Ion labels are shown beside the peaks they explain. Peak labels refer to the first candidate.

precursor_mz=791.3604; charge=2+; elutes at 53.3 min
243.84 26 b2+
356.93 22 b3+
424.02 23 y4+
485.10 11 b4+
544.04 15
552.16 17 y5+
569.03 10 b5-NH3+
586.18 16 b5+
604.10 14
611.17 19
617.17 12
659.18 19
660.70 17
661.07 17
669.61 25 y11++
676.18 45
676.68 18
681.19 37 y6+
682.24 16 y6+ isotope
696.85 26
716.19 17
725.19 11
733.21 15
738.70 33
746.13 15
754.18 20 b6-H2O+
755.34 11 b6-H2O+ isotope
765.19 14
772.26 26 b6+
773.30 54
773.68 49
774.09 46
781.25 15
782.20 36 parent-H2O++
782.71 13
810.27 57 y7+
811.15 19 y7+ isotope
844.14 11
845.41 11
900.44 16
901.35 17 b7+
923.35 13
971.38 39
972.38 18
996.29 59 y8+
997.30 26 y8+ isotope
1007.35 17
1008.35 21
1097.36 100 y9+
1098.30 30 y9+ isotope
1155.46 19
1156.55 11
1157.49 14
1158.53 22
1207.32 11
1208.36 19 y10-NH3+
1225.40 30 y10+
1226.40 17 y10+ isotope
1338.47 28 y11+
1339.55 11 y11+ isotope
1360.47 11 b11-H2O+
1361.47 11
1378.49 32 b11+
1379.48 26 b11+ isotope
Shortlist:
1. DQLQTWEEQGYGK	secure
Modified residues: none
Matched intensity: 52%
Bond coverage: 9 of 12
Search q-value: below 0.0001
Residues whose order the peaks leave open: D1-Q2, G10-Y11, G12-K13

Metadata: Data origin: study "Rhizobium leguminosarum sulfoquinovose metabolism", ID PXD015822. The material is from Rhizobium cf. leguminosarum. Recorded for this sample: material: whole cell lysate; treatment: sulfoquinovose. The sample was digested using trypsin. These are CID spectra acquired on LTQ Orbitrap Elite. The fragment scans are low resolution (about ±0.5 m/z).